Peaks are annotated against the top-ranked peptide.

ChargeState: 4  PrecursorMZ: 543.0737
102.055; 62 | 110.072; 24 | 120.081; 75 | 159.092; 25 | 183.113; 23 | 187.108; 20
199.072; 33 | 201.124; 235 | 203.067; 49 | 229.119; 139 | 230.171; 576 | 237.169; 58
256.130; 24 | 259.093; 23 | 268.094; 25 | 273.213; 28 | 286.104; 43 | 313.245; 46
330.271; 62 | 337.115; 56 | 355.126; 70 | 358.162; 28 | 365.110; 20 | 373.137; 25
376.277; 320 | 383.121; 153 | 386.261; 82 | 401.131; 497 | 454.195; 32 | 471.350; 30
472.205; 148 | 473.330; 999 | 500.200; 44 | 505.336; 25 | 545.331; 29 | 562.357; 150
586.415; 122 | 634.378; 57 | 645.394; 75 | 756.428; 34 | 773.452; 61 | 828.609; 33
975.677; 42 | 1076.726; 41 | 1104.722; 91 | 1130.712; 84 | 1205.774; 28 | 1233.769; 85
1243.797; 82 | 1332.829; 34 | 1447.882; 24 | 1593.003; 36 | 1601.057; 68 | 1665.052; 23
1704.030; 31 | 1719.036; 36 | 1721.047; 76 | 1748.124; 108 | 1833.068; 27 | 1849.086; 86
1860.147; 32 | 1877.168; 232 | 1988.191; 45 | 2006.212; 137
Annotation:
y1 +K[TMT6plex]	376.277
y2 +W	562.357
y7	1665.052
b2 +VE	229.119
b3 +E	358.162
b7	1332.829
y2-NH3	545.331
y3-CH4SO	645.394
y4-CH4SO	773.452
y5-CH4SO	1130.712
y6-CH4SO	1243.797
y7-CH4SO	1601.057
y8-CH4SO	1748.124
y9-CH4SO	1877.168
y10-CH4SO	2006.212
a2	201.124
Imm-E	102.055
Imm-F	120.081
Imm-W	159.092
cleaved tag	230.171
Candidate: VEEFK[TMT6plex]LK[TMT6plex]QM[Oxidation]WK[TMT6plex] (moderate, 75%)

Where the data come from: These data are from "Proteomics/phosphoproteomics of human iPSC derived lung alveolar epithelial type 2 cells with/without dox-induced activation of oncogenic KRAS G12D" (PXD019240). Species: Homo sapiens. Experimental condition: strain: iPSC line with NKX2-1 GFP and SFTPC tdTomato reporters; material: iPSC-derived alveolar epithelial type 2 cells; genotype: doxycycline-inducible KRAS G12D in AAVS1; extract: whole proteome; tmt mix: doxycycline vs vehicle. Enzyme used for proteolysis: trypsin. What were the spectra measured on? Q Exactive HF-X. These are deconvoluted peaks, so an ion of higher charge, the precursor included, can appear at its 1+ m/z.